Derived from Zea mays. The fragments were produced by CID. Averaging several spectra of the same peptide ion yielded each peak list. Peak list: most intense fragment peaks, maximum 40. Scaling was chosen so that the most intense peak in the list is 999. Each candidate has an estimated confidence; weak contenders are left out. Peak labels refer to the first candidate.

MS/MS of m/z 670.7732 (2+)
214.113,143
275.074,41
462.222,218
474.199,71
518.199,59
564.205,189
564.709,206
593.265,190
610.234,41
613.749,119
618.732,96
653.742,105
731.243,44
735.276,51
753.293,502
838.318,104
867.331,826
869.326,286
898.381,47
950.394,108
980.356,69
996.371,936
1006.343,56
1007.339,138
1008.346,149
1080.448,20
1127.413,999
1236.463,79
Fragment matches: {"462.222": "y4+", "593.265": "y5+ +M", "753.293": "y6+ +C(cam)", "867.331": "y7+ +N", "996.371": "y8+ +E", "1127.413": "y9+ +M", "564.205": "y9++", "613.749": "y10++ +V", "214.113": "b2+ +NV", "474.199": "b4+ +ME", "1008.346": "b8+", "735.276": "y6-H2O+", "731.243": "b6-NH3+", "980.356": "a8+", "275.074": "int(NC(cam))", "564.709": "y9++ M+1"}
Best match: NVMENC(cam)MESAR
Certainty: very strong
Molecular formula: C50H85N17O20S3
Calculated mass: 1339.5319 Da
Intensity explained: 81%